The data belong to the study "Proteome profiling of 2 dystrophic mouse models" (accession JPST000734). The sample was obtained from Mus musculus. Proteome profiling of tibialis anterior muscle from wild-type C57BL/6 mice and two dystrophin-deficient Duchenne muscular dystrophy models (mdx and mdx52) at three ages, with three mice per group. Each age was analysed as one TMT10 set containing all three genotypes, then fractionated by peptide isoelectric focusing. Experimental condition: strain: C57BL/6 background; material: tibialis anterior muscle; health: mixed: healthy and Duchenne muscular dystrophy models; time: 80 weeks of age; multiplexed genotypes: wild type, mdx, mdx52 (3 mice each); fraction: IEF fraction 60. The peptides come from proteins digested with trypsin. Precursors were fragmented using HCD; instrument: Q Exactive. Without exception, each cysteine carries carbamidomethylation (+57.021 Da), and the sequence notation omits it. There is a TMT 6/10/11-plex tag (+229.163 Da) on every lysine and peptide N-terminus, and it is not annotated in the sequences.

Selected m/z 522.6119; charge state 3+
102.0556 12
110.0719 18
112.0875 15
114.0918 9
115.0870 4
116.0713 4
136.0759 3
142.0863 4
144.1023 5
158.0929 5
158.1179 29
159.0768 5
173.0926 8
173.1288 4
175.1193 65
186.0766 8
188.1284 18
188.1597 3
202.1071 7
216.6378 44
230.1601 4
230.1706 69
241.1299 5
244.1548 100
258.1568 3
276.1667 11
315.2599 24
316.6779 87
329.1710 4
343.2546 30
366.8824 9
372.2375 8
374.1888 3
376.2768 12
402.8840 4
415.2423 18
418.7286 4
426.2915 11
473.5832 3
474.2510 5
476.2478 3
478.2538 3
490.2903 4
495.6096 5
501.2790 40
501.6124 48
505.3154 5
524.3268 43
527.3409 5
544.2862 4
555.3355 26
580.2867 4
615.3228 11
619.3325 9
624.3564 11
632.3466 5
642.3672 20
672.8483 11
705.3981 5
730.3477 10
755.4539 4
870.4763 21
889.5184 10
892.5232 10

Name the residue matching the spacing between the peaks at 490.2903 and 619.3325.
The spacing comes out at 129.0422. That corresponds to glutamate (E), residue mass 129.0426.

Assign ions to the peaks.
imm E 102.0556, imm R-NH3 112.0875, y1-NH3 158.0929, y1 175.1193, y3^2 216.6378, whole tag 230.1706, a1 315.2599, y5^2 316.6779, b1 343.2546, y6^2 374.1888, y3-NH3 415.2423, b2-CH4SO 426.2915, y8^2 474.2510, b2 490.2903, precursor-CH4SO^3 501.2790, precursor-CH4SO^3+i 501.6124, y4-NH3 544.2862, b3-CH4SO 555.3355, y5-NH3 615.3228, b3 619.3325, y5 632.3466, b4-CH4SO 642.3672, y6-NH3 730.3477, b5-CH4SO 755.4539, b6-CH4SO 870.4763

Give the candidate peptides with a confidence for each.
{"LM[Oxidation]ESLDAETRR": "very high, 99%"}

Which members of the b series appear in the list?
b1, b2 and b3.